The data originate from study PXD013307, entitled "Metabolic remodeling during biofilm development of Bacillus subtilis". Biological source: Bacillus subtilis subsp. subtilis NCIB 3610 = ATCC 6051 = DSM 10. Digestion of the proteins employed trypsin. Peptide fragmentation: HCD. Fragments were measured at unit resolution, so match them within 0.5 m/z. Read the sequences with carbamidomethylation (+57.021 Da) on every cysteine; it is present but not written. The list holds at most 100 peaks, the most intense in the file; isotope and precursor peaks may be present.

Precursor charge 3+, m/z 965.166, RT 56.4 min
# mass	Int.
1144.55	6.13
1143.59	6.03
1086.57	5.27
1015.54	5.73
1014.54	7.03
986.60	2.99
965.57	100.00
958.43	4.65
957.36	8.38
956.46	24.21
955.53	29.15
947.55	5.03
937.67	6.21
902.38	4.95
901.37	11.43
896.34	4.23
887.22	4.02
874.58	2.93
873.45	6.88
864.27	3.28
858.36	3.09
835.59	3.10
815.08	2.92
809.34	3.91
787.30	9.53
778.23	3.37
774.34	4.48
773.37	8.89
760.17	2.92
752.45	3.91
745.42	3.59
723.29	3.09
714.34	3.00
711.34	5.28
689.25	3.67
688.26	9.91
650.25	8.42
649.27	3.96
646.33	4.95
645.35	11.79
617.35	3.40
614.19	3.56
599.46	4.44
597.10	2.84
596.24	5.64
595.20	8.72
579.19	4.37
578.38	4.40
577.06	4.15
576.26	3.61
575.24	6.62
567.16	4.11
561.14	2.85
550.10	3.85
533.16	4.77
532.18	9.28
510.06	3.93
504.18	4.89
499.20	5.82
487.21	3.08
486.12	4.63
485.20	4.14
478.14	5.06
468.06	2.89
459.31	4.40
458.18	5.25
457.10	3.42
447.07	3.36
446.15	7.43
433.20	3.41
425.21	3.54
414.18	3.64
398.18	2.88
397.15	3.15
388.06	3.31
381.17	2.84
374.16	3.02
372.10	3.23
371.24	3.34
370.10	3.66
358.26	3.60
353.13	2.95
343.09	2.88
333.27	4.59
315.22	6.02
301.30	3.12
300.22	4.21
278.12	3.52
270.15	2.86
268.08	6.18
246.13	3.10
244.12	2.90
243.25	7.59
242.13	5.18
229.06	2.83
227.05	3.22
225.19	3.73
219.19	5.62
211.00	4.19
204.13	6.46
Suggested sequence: RIYVLQQLEDGGTGYNMPAVLELEGK
Match confidence: 0.99
Next best: none
Calculated monoisotopic mass: 2892.4691 Da; Share of listed intensity explained: 27%; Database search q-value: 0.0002; Order taken from the database: R1-I2, D10-N16, L23-E24, G25-K26
Peaks accounted for: {"955.53": "y9", "645.35": "b5", "901.37": "b7", "688.26": "y6", "787.30": "y7", "532.18": "b4", "773.37": "b6", "446.15": "y4", "1014.54": "b8", "575.24": "y5", "204.13": "y2", "1143.59": "b9", "1015.54": "b8 iso1", "1086.57": "y10", "242.13": "a2", "902.38": "b7 iso1", "646.33": "b5 iso1", "774.34": "b6 iso1", "689.25": "y6 iso1", "433.20": "b3", "858.36": "y8", "270.15": "b2"}